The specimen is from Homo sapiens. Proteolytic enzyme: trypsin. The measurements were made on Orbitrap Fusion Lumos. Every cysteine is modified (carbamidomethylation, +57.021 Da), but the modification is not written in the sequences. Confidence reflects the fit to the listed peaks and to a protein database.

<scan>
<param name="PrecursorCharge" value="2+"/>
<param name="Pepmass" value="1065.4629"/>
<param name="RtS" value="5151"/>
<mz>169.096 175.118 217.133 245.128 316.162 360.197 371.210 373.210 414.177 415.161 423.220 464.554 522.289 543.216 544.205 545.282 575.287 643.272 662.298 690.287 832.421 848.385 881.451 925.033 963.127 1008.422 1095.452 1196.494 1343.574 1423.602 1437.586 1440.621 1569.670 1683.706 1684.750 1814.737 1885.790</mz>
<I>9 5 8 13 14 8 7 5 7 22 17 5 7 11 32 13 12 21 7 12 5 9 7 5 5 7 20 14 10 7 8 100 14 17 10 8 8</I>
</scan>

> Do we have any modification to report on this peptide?
No.

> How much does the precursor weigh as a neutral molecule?
Using (m/z − 1.00728) × 2, the mass is 2128.911 Da.

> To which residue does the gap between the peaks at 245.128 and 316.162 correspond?
The gap amounts to 71.034; the matching residue is alanine (A) at residue mass 71.037.

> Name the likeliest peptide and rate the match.
FPAMNEPFTSCCIGSAGQR, 0.99

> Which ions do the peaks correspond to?
y1 +R at 175.118, y3 +GQ at 360.197, y6 +GSA at 575.287, y8 +CI at 848.385, y9 +C at 1008.422, y10 +S at 1095.452, y11 +T at 1196.494, y12 +F at 1343.574, y13 +P at 1440.621, y14 +E at 1569.670, y15 +N at 1683.706, y16 +M at 1814.737, y17 +A at 1885.790, b2 +FP at 245.128, b3 +A at 316.162, b6 +MNE at 690.287, y13-17 at 1423.602, a2 at 217.133, PA internal at 169.096, PAMN internal at 414.177, PAMNE internal at 543.216

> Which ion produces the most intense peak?
The ion at m/z 1440.621 is y13, corresponding to the last 13 residues (PFTSCCIGSAGQR), charge 1+.

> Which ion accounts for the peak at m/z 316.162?
Peak m/z 316.162 -> b3: the first 3 residues (FPA), charge 1+.